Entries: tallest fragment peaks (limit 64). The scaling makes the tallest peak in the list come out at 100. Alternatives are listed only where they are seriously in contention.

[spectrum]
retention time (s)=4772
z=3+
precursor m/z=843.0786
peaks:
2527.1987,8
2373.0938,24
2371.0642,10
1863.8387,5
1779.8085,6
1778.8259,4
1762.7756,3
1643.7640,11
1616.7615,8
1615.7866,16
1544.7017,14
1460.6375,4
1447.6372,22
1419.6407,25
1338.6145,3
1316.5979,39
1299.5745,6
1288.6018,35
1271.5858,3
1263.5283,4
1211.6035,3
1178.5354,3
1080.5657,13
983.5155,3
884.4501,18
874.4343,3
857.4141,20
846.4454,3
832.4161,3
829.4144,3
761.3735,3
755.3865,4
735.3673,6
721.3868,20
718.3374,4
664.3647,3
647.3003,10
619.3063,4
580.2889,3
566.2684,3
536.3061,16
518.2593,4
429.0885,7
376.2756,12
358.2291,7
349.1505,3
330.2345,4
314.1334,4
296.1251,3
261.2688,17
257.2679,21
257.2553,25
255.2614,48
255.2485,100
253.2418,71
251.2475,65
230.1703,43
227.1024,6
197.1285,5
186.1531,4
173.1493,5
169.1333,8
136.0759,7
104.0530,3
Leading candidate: (tmt)-QC(cam)EARPESEMPVYGQC(cam)K(tmt) (prob. 99%)
Modifications: a TMT 6/10/11-plex tag on the N-terminus, carbamidomethylation on C2, carbamidomethylation on C16 and a TMT 6/10/11-plex tag on K17 | Formula: C100[13C]8H173N27[15N]2O34S3 | Intensity explained: 36% | Protein match: Fetuin B (A0A3Q2EC03) | Precursor neutral mass: 2526.214 Da | Residues whose order the peaks leave open: P6-E9
Explained peaks: 230.1703 = whole tag, 1316.5979 = b9, 1447.6372 = b10, 857.4141 = b5-17, 721.3868 = y4, 884.4501 = y5, 536.3061 = y2, 1544.7017 = b11, 1080.5657 = y7, 376.2756 = y1, 1643.7640 = b12, 647.3003 = b3, 2527.1987 = precursor, 136.0759 = Y immonium, 358.2291 = b1, 1299.5745 = b9-17, 1863.8387 = b14, 718.3374 = b4, 314.1334 = PES internal, 330.2345 = a1, 619.3063 = a3, 518.2593 = b2, 664.3647 = y3, 104.0530 = M immonium, 296.1251 = PES-18 internal, 874.4343 = b5, 846.4454 = a5, 349.1505 = YGQ internal, 1211.6035 = y8, 983.5155 = y6

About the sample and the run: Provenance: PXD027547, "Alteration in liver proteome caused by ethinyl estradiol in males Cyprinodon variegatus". Organism of origin: Cyprinodon variegatus. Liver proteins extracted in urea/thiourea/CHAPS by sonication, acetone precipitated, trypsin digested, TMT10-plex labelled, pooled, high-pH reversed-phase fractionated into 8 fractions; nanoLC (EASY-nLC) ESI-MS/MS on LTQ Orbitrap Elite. Experimental condition: run type: fraction series; material: liver; sex: male; TMT mix: 5 ethinyl estradiol 100 ng/L pools and 5 solvent control (DMSO) pools; time: 7 days exposure. enzyme=trypsin. Mass spectrometer: LTQ Orbitrap Elite.